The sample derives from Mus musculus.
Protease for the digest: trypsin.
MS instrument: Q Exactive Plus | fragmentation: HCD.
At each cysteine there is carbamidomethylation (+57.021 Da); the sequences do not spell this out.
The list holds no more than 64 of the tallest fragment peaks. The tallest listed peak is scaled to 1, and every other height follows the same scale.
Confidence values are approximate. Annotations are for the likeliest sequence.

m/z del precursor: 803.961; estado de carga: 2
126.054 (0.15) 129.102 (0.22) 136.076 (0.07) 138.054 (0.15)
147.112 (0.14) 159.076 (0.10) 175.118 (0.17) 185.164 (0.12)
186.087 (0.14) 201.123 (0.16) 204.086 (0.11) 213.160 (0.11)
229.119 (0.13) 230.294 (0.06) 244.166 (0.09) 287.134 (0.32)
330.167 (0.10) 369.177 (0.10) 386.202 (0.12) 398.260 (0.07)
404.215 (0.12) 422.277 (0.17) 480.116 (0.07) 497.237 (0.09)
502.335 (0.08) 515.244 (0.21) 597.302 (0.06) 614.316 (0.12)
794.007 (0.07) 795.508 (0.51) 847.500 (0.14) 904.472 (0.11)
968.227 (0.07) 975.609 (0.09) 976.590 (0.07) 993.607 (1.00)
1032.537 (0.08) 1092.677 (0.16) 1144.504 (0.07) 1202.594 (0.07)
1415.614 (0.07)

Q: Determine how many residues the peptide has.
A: Number of residues: 15.

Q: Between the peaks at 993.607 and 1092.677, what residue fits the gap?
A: The gap equals 99.070 and corresponds to valine (V), which has a residue mass of 99.068.

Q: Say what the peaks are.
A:
| m/z | ion |
|---|---|
| 147.112 | y1 +K |
| 502.335 | y4 +KQV |
| 795.508 | y7 +PPV |
| 398.260 | y7²⁺ |
| 993.607 | y9 +PT |
| 1092.677 | y10 +V |
| 229.119 | b2 +DL |
| 330.167 | b3 +T |
| 515.244 | b5 +GQ |
| 614.316 | b6 +V |
| 129.102 | y1-H2O |
| 975.609 | y9-H2O |
| 976.590 | y9-NH3 |
| 369.177 | b4-H2O |
| 497.237 | b5-H2O |
| 201.123 | a2 |
| 159.076 | int. TG |
| 186.087 | int. GQ |
| 287.134 | int. TGQ |
| 386.202 | int. TGQV |
| 422.277 | int. PPVK |

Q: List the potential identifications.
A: DLTGQVPTPPVKQVK (99%)

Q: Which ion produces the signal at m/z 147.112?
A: m/z 147.112 is labelled y1, which refers to the last residue (K), charge 1+.

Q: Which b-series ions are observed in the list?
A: b2, b3, b5 and b6.

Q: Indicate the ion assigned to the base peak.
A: m/z 993.607 is assigned as y9, that is, the last 9 residues (PTPPVKQVK), charge 1+.